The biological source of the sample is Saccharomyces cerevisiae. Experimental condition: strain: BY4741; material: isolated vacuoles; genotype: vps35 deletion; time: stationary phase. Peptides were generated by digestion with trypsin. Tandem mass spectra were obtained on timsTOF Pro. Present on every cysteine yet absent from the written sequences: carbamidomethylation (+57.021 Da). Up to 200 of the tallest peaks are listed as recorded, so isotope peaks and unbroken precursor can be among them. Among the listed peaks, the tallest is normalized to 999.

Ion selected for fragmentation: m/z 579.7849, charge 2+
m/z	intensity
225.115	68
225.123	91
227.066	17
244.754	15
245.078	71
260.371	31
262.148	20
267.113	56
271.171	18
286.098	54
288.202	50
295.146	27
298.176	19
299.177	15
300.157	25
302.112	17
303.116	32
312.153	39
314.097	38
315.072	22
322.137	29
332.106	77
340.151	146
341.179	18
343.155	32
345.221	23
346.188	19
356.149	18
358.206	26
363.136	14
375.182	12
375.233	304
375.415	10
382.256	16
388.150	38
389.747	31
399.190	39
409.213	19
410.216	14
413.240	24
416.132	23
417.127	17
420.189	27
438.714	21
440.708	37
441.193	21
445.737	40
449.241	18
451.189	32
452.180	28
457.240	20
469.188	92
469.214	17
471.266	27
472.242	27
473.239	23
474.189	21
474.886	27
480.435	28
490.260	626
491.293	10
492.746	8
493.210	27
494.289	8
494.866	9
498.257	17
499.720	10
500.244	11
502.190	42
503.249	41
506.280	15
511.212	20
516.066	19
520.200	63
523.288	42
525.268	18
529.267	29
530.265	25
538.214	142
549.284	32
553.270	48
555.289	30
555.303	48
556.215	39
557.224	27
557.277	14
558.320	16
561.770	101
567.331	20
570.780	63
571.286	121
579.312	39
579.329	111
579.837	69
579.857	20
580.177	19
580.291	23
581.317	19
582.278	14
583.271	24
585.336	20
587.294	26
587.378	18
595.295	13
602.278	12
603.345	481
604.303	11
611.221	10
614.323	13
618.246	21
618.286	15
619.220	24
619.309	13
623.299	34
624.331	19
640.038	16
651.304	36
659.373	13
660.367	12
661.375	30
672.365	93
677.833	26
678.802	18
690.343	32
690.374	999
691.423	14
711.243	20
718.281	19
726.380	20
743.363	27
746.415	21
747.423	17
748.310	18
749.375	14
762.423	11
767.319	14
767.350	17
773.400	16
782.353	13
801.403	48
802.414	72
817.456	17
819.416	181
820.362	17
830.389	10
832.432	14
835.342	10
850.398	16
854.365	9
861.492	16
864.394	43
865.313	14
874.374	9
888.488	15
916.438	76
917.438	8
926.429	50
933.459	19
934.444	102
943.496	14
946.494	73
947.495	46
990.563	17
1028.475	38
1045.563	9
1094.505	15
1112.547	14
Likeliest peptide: (pyro)-QLDESLDSLR - 99%
Modified residues: cyclisation to pyroglutamate on the N-terminus
Monoisotopic mass: 1157.5564 Da
Precursor mass error: -1.0 ppm
Matched intensity: 50%
Bonds covered: 7 of 9
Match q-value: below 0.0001
Protein: V-type proton ATPase subunit a, Golgi isoform (STV1, P37296)
Location: 132-141
Residues whose order the peaks leave open: Q1-L2, L9-R10
Identified fragments: y2 288.202; y3 375.233; y4 490.260; y5 603.345; y6 690.374; y7 819.416; y8 934.444; b2 225.123; b3 340.151; b4 469.188; y3-17 358.206; y4-17 473.239; y5-18 585.336; y6-18 672.365; y7-18 801.403; y8-18 916.438; b3-18 322.137; b5-18 538.214; a3 312.153; a4 441.193; precursor-18^2+ 570.780; internal-DES-18 314.097; internal-DES 332.106; y8-18 iso1 917.438